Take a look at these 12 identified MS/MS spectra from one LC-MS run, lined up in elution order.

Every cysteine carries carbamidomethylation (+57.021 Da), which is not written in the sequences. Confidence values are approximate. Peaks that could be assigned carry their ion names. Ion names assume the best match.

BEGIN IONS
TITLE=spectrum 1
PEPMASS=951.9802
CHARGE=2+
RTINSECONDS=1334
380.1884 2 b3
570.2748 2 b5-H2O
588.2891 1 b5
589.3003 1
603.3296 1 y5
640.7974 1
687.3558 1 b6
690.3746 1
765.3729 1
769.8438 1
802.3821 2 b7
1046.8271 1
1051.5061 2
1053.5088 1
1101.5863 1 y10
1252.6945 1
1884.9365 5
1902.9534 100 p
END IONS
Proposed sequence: EIHHAVDPAKSDDVLEK - 90%
Calculated monoisotopic mass: 1901.9483 Da
Backbone bonds with an ion: 5 of 16

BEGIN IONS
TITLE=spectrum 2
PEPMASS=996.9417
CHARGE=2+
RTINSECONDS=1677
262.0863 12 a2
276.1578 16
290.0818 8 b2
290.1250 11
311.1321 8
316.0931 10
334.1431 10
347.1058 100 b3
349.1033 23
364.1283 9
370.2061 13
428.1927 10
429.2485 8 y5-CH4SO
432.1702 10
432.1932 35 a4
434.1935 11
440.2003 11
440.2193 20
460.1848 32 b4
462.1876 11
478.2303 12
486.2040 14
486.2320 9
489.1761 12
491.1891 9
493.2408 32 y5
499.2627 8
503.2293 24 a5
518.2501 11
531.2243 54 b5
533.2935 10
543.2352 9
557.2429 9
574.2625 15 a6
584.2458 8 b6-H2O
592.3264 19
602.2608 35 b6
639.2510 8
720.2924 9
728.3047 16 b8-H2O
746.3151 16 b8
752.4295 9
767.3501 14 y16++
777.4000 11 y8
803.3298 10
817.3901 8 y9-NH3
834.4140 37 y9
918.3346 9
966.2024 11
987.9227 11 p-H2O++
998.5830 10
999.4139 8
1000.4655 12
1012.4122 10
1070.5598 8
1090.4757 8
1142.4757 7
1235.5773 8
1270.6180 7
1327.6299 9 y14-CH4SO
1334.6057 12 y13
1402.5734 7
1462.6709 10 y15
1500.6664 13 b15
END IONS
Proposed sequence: CEGIAAGSSYYGGQVAGM[Oxidation]AK - 99%
Calculated monoisotopic mass: 1991.8717 Da
Backbone bonds with an ion: 10 of 19

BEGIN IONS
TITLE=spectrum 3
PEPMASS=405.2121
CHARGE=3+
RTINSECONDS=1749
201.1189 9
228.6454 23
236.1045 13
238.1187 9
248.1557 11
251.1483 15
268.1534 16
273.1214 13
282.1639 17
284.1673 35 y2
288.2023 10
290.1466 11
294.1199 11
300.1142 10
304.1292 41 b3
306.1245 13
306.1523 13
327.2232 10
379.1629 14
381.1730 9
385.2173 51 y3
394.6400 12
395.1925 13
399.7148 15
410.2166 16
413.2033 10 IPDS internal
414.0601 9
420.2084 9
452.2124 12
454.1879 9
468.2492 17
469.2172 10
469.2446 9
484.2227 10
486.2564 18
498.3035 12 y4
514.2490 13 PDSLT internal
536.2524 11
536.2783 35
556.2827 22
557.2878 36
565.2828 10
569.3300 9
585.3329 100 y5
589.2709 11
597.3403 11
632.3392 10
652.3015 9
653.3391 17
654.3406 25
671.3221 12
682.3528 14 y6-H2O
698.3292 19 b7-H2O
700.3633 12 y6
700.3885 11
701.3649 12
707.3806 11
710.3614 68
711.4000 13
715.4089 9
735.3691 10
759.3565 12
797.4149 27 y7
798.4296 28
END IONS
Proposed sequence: TMAIPDSLTHK - 99%
Calculated monoisotopic mass: 1212.6173 Da
Backbone bonds with an ion: 7 of 10

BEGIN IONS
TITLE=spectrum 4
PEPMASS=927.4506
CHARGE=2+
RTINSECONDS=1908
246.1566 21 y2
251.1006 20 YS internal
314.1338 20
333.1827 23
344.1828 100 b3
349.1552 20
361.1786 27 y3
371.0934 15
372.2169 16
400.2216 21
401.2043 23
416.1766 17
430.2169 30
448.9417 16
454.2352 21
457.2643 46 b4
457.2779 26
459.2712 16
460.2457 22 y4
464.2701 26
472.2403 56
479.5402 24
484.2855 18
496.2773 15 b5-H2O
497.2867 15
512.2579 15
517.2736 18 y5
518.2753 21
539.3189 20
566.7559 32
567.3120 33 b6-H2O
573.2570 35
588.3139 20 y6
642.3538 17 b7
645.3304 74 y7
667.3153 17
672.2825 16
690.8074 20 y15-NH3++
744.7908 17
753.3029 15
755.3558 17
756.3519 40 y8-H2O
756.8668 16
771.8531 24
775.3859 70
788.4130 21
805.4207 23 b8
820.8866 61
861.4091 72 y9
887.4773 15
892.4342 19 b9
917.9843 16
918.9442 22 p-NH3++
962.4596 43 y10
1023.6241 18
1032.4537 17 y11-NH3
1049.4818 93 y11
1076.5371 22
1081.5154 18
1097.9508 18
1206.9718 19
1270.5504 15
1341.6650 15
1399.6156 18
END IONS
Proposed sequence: TIELGAGYSTSEGAGVDAR - 99%
Calculated monoisotopic mass: 1852.8803 Da
Backbone bonds with an ion: 12 of 18

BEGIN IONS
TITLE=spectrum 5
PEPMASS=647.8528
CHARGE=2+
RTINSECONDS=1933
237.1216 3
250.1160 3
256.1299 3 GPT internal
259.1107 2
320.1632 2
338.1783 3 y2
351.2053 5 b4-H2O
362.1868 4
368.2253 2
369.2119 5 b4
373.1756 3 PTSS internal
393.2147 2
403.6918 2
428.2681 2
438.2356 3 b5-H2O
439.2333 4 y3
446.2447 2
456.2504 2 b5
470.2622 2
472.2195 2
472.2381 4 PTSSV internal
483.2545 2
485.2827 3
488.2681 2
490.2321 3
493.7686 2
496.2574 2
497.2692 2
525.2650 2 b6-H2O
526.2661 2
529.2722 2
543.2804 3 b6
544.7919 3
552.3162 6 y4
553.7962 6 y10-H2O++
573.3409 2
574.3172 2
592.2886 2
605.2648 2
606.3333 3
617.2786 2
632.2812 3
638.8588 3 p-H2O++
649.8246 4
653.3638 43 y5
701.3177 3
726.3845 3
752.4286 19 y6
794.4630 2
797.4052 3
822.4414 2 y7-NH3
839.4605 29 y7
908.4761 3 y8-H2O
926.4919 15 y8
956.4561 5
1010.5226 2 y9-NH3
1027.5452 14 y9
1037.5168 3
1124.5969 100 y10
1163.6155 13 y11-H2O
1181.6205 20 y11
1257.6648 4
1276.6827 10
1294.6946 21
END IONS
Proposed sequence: LGPTSSVTLTYR - 99%
Calculated monoisotopic mass: 1293.6929 Da
Backbone bonds with an ion: 10 of 11

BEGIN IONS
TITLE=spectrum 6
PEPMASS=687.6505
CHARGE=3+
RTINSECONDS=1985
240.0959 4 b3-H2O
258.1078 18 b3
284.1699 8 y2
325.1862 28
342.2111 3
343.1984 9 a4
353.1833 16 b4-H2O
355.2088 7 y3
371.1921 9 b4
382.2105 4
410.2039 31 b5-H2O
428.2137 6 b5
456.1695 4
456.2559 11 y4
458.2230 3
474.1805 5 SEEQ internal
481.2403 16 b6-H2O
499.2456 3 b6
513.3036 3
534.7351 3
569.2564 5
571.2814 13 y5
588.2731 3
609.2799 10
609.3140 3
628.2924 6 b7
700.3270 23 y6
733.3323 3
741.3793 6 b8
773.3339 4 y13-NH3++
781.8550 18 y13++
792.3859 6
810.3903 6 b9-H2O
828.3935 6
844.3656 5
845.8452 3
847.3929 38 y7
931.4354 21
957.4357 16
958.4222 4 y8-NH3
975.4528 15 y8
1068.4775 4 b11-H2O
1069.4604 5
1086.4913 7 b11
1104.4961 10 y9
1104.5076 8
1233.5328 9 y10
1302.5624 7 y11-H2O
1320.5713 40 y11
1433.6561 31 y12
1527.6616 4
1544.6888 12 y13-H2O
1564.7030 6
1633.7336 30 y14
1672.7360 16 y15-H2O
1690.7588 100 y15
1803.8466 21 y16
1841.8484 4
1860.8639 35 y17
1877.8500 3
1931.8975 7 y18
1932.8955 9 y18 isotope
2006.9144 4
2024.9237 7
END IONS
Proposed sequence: EAGLGAELSEEQFEDTAHK - 99%
Calculated monoisotopic mass: 2059.9334 Da
Backbone bonds with an ion: 17 of 18

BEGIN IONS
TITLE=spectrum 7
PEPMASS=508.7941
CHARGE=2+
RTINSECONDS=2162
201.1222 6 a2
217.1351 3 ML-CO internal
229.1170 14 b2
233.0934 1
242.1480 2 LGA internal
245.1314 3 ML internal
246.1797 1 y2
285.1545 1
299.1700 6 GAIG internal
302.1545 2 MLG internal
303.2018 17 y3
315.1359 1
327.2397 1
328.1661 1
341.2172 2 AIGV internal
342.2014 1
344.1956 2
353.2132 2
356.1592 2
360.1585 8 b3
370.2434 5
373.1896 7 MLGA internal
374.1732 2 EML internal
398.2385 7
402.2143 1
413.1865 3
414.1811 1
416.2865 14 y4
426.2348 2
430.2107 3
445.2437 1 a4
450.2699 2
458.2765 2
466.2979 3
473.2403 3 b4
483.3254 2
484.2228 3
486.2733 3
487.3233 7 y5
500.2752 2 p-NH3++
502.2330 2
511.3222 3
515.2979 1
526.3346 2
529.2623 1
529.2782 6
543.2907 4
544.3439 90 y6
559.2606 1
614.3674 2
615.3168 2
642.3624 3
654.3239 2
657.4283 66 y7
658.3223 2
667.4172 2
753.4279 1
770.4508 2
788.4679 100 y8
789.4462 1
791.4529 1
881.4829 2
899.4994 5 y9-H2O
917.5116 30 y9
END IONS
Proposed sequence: VEMLGAIGVK - 99%
Calculated monoisotopic mass: 1015.5736 Da
Backbone bonds with an ion: 8 of 9

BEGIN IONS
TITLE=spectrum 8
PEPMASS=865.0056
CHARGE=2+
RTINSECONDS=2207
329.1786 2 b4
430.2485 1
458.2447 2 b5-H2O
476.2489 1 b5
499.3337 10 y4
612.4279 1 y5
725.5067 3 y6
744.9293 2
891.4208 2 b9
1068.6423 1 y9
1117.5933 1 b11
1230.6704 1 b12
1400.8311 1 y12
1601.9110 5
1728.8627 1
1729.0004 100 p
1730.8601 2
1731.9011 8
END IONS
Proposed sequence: AGISFGKDDIIIPVRK - 90%
Calculated monoisotopic mass: 1727.9934 Da
Backbone bonds with an ion: 7 of 15

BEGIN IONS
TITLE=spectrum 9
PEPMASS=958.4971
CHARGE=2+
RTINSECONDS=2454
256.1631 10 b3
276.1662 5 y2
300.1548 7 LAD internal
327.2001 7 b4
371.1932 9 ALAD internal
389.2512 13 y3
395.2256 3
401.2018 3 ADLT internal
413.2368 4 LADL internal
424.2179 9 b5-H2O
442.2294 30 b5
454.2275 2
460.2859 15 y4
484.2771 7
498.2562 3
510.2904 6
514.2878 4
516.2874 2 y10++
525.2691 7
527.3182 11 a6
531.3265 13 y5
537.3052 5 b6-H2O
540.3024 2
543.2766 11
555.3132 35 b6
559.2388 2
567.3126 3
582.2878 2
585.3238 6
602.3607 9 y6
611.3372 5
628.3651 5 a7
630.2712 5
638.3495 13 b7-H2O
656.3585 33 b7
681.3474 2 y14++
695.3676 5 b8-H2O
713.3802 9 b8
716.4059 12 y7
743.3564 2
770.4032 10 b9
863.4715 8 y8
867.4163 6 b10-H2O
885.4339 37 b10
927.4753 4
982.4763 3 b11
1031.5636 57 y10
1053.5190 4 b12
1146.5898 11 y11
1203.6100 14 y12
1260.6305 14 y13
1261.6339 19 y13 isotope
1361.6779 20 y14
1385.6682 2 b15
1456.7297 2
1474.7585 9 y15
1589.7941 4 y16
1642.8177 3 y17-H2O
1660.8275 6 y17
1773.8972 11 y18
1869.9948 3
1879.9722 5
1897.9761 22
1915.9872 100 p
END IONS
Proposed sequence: AALADLTGGDPAFNAAALTR - 99%
Calculated monoisotopic mass: 1914.9799 Da
Backbone bonds with an ion: 17 of 19

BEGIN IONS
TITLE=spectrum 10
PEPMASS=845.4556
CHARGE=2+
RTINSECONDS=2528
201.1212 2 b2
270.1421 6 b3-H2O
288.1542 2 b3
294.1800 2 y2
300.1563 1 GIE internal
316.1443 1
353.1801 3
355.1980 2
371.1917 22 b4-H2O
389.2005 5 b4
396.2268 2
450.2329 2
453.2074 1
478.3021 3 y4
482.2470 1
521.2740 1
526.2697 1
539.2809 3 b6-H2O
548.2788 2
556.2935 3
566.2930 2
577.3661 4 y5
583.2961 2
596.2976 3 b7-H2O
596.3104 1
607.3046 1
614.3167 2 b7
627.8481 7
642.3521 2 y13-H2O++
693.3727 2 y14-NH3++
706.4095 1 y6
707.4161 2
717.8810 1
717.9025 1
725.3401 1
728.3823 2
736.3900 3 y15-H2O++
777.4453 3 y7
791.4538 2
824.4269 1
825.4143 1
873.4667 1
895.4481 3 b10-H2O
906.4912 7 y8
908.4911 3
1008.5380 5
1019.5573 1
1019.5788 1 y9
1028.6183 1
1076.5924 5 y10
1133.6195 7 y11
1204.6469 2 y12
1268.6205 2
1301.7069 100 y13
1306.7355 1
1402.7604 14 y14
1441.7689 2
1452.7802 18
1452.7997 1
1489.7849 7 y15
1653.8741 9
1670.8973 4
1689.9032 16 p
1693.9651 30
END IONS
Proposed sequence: TVSTPAGGIEAEVALFK - 99%
Calculated monoisotopic mass: 1688.8985 Da
Backbone bonds with an ion: 13 of 16

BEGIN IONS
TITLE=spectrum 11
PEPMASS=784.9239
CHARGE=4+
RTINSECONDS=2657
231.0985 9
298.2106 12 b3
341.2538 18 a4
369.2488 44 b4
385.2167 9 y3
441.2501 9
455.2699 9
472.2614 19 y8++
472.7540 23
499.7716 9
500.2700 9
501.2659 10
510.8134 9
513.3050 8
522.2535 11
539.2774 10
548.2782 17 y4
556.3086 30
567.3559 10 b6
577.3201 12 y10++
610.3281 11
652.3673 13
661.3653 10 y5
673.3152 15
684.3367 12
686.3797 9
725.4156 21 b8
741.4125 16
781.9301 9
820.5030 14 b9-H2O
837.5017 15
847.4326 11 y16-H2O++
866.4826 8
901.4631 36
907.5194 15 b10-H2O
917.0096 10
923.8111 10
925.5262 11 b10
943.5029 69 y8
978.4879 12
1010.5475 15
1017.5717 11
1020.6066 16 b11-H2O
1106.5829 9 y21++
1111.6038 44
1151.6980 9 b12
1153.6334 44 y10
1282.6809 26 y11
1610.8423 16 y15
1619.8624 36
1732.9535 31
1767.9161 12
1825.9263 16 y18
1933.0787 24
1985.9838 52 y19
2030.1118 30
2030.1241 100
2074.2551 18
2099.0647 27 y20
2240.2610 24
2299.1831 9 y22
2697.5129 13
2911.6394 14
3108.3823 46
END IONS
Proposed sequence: LAIAPTASISIICGGTSAGIEPIPANIYTHK - 99%
Calculated monoisotopic mass: 3135.6638 Da
Backbone bonds with an ion: 16 of 30

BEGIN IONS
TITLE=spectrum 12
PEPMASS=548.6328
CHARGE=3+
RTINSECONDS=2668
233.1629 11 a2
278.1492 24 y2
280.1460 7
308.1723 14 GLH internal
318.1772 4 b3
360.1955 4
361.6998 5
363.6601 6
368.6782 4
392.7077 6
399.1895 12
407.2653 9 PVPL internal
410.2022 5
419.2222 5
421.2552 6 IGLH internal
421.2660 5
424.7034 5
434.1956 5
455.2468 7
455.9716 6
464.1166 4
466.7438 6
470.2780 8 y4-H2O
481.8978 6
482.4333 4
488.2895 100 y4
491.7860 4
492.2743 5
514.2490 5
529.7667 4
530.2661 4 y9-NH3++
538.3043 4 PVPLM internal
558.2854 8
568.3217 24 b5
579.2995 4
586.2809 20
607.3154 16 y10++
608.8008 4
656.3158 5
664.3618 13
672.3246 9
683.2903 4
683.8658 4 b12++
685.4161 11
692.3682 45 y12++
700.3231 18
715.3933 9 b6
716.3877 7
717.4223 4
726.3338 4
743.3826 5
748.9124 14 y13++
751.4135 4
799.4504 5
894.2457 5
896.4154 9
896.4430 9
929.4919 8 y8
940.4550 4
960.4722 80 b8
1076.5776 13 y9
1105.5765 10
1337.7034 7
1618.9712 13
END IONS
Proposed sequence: FIGLHFMNPVPLMK - 99%
Calculated monoisotopic mass: 1642.8728 Da
Backbone bonds with an ion: 9 of 13

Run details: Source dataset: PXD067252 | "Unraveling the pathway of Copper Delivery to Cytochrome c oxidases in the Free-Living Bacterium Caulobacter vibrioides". The sample derives from Caulobacter vibrioides NA1000. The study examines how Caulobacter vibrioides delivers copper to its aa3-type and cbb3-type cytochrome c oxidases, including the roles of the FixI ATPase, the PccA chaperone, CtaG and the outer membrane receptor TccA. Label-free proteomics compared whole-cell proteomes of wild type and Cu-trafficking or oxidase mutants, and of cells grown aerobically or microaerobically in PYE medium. Sample details: strain: NA1000; material: whole cells. enzyme=trypsin. The measurements were made on timsTOF Pro.